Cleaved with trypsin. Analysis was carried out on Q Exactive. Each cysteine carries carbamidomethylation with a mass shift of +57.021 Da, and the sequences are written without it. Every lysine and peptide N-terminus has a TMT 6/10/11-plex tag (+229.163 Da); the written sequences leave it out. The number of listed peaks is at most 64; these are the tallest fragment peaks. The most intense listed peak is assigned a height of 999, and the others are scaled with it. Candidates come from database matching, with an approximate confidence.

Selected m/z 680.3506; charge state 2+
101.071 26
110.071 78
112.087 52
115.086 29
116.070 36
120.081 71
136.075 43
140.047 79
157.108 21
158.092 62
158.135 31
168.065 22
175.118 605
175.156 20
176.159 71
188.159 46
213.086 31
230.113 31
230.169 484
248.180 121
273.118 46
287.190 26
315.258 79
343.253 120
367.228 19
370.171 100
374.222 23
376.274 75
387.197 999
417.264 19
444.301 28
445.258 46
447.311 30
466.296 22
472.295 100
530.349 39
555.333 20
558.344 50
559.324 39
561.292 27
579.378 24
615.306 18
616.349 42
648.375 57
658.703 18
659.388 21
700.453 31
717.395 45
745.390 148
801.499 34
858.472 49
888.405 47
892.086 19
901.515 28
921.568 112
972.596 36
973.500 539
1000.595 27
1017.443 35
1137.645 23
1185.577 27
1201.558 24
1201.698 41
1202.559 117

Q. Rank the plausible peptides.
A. IESGELDPDR
Confidence: confident, 99%

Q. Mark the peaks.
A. 387.197 = y3, 175.118 = y1, 973.500 = b7, 230.169 = tag ion, 745.390 = b5, 343.253 = b1, 472.295 = b2, 370.171 = y3-NH3, 315.258 = a1, 158.092 = y1-NH3, 112.087 = imm(R-NH3), 858.472 = b6, 888.405 = y8, 273.118 = y2-NH3, 717.395 = a5, 616.349 = b4, 559.324 = b3, 1017.443 = y9, 213.086 = int(DP), 444.301 = a2, 1185.577 = b9, 157.108 = y1-H2O, 615.306 = y5